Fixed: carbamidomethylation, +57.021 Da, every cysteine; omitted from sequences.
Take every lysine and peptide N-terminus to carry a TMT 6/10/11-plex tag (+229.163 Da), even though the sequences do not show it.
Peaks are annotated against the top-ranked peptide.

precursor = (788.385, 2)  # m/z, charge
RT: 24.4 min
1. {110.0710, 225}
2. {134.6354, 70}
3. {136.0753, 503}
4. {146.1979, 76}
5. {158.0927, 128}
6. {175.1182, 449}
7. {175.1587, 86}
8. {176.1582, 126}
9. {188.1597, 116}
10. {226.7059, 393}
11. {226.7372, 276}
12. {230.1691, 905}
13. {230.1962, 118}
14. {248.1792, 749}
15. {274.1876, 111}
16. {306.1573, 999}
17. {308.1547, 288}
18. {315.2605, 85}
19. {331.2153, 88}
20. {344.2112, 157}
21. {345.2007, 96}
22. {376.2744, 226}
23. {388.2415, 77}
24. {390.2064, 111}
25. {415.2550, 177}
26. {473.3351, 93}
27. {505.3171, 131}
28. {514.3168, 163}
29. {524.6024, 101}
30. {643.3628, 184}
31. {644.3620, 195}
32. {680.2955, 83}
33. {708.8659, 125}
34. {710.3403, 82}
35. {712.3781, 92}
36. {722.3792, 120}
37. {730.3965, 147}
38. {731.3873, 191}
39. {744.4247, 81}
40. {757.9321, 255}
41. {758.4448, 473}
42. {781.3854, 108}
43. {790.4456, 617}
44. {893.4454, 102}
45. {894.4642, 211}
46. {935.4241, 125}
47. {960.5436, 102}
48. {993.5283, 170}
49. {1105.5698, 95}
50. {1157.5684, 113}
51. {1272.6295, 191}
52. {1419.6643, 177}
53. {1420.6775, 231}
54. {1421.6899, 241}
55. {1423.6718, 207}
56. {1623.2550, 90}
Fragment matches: imm Y (136.0753) | y1-NH3 (158.0927) | y1 (175.1182) | whole tag (230.1691) | y2 (306.1573) | b1 (344.2112) | b2 (415.2550) | b3 (514.3168) | b4 (643.3628) | b5-H2O (712.3781) | b5 (730.3965) | b6 (893.4454)
Leading candidate: NAVESYVYDMR
Chance of being right: 99%
Mods: only the fixed ones | Molecular formula: C66[13C]4H107N16[15N]O22S | Theoretical neutral mass: 1574.7602 Da | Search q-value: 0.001 | Measured neutral mass: 1574.755 Da | Order not shown by the fragments: V7-D9

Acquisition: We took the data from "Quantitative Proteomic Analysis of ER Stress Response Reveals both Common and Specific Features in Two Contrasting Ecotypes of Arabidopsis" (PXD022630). Species of origin: Arabidopsis thaliana. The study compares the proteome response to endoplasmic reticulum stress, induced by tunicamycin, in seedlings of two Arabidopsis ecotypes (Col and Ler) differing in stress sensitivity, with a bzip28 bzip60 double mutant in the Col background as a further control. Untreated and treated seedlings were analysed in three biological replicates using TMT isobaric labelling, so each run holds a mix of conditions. Recorded for this sample: material: whole seedlings. The peptides result from digestion with trypsin. Data were collected with HCD fragmentation on Q Exactive.